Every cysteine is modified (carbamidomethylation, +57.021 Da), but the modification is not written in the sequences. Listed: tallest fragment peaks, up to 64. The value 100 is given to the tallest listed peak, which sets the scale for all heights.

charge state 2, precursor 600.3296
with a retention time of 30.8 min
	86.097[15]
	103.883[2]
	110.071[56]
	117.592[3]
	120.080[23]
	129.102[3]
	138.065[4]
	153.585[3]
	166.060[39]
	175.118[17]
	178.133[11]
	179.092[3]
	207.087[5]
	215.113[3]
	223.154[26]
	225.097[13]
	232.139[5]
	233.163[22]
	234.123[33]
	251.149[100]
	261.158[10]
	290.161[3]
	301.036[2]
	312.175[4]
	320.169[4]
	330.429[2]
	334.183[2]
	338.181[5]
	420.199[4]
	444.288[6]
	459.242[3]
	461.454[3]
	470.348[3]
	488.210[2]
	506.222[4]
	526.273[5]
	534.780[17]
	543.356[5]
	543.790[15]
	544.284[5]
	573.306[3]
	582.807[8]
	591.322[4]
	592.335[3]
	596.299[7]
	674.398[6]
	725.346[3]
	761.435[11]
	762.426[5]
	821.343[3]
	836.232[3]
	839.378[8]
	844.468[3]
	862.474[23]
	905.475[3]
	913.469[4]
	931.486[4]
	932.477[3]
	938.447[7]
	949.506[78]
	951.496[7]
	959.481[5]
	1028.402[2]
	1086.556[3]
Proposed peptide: LHSTSMVLVGR
Certainty: 0.99
Modifications: none | Theoretical neutral mass: 1198.6492 Da | Precursor mass error: -3.8 ppm | Share of listed intensity explained: 61% | Cleavages seen: 9 of 10 | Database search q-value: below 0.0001 | Protein: Precorrin-4 C(11)-methyltransferase (cobM, A0A0K2GAQ3) | Position in protein: 216-226 | Protein's organism: Nitrospira moscoviensis
Assignments:
y1: 175.12
y2: 232.14
y4: 444.29
y5: 543.36
y6: 674.40
y7: 761.44
y8: 862.47
y9: 949.51
y10: 1086.56
y10^2: 543.79
b2: 251.15
b3: 338.18
y2-NH3: 215.11
y8-H2O: 844.47
y9-H2O: 931.49
y9-NH3: 932.48
y10-H2O^2: 534.78
b3-H2O: 320.17
a2: 223.15
precursor-H2O^2: 591.32
int. HS-H2O: 207.09
int. HS: 225.10
imm L/I: 86.10
imm H: 110.07

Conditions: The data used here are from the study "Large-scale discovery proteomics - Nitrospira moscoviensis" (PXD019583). This sample is of Nitrospira moscoviensis origin. Experimental condition: run type: fraction series; strain: M-1; genome: NZ_CP011801.1; material: cells; medium: NOB mineral salts medium with nitrite; setting: membrane bioreactor, steady state; extract: soluble protein fraction, high pH reversed-phase fractionated; fraction: high pH fraction 6. The sample was digested using trypsin. Run on Q Exactive.